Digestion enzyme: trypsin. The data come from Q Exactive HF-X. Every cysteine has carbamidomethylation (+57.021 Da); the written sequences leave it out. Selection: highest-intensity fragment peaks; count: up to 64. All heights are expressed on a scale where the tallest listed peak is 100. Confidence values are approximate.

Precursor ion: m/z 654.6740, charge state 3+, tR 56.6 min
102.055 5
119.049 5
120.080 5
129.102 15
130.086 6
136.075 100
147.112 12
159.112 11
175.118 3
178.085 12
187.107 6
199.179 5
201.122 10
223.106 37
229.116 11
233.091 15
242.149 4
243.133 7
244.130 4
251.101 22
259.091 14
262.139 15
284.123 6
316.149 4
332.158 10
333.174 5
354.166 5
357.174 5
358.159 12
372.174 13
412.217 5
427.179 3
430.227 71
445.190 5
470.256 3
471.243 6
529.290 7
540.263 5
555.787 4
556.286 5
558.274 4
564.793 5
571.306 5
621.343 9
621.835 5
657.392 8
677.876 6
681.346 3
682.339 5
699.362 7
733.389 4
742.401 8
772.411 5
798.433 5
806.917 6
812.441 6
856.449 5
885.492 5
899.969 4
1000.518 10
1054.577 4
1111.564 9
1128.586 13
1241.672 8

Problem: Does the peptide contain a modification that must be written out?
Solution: No, none.

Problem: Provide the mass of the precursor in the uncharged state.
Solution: In daltons, 1961.000, from (m/z − 1.00728) × 3.

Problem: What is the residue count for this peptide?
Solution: It has 17 residues.

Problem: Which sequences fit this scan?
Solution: YSVEELIQDLDKVPADK [near certain, 99%]

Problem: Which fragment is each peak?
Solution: immonium Y = 136.075 | y4+ = 430.227 | a2+ = 223.106 | b2+ = 251.101 | y2+ = 262.139 | y1-H2O+ = 129.102 | b2-H2O+ = 233.091 | internal EE = 259.091 | internal EEL = 372.174 | y10+ = 1128.586 | y1+ = 147.112 | internal VEE = 358.159 | internal SV-CO = 159.112 | internal VE = 229.116 | b3-H2O+ = 332.158 | y9+ = 1000.518 | internal VE-CO = 201.122 | y11++ = 621.343 | y10-NH3+ = 1111.564 | y11+ = 1241.672 | y6+ = 657.392 | y13++ = 742.401 | internal EL = 243.133 | y5+ = 529.290 | internal SV = 187.107 | y1-NH3+ = 130.086 | internal PAD = 284.123 | y12++ = 677.876 | y14++ = 806.917 | internal VEEL = 471.243 | internal SVEE = 445.190 | internal EEL-H2O = 354.166 | y7+ = 772.411 | internal IQD = 357.174 | y3+ = 333.174 | y8+ = 885.492 | y10-NH3++ = 556.286 | y4-H2O+ = 412.217 | y10++ = 564.793 | immonium E = 102.055 | y15++ = 856.449 | y15+++ = 571.306 | internal IQ = 242.149 | y3-NH3+ = 316.149 | y2-H2O+ = 244.130 | y16++ = 899.969 | y10-H2O++ = 555.787 | y13-H2O++ = 733.389 | internal LIQD = 470.256